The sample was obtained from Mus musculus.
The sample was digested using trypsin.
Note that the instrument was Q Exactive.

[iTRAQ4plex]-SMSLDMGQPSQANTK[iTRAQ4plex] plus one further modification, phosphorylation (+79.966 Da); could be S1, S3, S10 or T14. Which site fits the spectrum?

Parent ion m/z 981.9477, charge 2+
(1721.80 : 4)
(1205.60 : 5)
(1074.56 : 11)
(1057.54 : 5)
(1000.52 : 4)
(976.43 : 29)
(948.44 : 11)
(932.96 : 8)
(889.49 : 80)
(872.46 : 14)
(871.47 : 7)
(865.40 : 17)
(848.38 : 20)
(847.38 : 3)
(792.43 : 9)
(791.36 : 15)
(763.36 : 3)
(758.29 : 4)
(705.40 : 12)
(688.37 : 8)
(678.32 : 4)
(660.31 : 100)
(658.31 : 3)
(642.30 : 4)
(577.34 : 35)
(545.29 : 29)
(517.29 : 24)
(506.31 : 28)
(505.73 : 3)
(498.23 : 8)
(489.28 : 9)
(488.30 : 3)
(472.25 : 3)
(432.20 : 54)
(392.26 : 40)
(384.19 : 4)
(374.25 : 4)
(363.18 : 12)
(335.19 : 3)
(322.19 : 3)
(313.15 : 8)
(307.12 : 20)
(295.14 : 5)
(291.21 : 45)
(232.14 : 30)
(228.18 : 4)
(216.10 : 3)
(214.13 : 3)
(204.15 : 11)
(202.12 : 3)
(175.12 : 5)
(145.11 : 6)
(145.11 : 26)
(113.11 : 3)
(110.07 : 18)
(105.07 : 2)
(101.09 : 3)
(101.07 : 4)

With the modification on S3 there is a fit to b1 at 232.14 and b2 at 363.18; with it on S1 there is not. On the basis of y6 at 792.43, y7 at 889.49 and y9 at 1074.56, the site that fits is S3, not S10. Putting the modification on S3 matches y2 at 392.26, y4 at 577.34 and y7 at 889.49; putting it on T14 does not. Assigned site S3: [iTRAQ4plex]-SMS[Phospho]LDMGQPSQANTK[iTRAQ4plex].

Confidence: 0.99
Explained peaks: 101.07 -> imm. Q; 145.11 -> intact tag; 204.15 -> a1; 216.10 -> internal SQ; 232.14 -> b1; 291.21 -> y1; 295.14 -> internal QPS-H2O; 313.15 -> internal QPS; 335.19 -> a2; 363.18 -> b2; 374.25 -> y2-H2O; 384.19 -> internal PSQA; 392.26 -> y2; 432.20 -> b3-H3PO4; 488.30 -> y3-H2O; 489.28 -> y3-NH3; 498.23 -> internal PSQAN; 506.31 -> y3; 545.29 -> b4-H3PO4; 577.34 -> y4; 660.31 -> b5-H3PO4; 688.37 -> y5-NH3; 705.40 -> y5; 758.29 -> b5; 791.36 -> b6-H3PO4; 792.43 -> y6; 848.38 -> b7-H3PO4; 871.47 -> y7-H2O; 872.46 -> y7-NH3; 889.49 -> y7; 932.96 -> parent-H3PO4 2+; 976.43 -> b8-H3PO4; 1000.52 -> y8-NH3; 1057.54 -> y9-NH3; 1074.56 -> y9; 1205.60 -> y10